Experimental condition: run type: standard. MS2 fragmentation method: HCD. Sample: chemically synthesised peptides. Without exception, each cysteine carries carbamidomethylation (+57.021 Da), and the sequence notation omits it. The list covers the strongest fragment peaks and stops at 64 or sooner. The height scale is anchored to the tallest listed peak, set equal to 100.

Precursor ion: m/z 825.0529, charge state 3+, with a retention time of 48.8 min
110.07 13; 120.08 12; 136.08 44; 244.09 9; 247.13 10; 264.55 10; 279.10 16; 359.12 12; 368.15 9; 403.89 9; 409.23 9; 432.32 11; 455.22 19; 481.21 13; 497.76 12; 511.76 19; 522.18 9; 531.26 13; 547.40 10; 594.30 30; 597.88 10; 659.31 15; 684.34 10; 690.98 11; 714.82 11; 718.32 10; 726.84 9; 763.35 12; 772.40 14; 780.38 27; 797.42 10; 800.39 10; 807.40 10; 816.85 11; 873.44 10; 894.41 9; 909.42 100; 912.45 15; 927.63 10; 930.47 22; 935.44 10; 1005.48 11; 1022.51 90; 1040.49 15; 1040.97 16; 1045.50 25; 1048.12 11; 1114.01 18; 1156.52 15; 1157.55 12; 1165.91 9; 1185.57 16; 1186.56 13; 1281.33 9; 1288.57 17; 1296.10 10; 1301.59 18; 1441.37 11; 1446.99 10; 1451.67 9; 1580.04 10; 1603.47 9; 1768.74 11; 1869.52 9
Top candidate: NTQHLWEIYDQDGTLQHFID
Confidence: confident, 99%
Modified residues: none
Elemental formula: C111H157N29O36
Precursor error: +0.9 ppm
Intensity explained: 61%
Measured neutral mass: 2472.137 Da
Order taken from the database: N1-H4, D10-Q11, I19-D20
Ion assignments: 247.13 y2 | 531.26 y4 | 659.31 y5 | 772.40 y6 | 873.44 y7 | 930.47 y8 | 1045.50 y9 | 1288.57 y11 | 481.21 b4 | 594.30 b5 | 780.38 b6 | 909.42 b7 | 455.22 b7²⁺ | 1022.51 b8 | 511.76 b8²⁺ | 1185.57 b9 | 1040.49 b17²⁺ | 1114.01 b18²⁺ | 912.45 y8-H2O | 1156.52 y10-NH3 | 763.35 b6-NH3 | 1005.48 b8-NH3 | 279.10 internal YD | 522.18 internal YDQD | 110.07 imm(H) | 120.08 imm(F) | 136.08 imm(Y)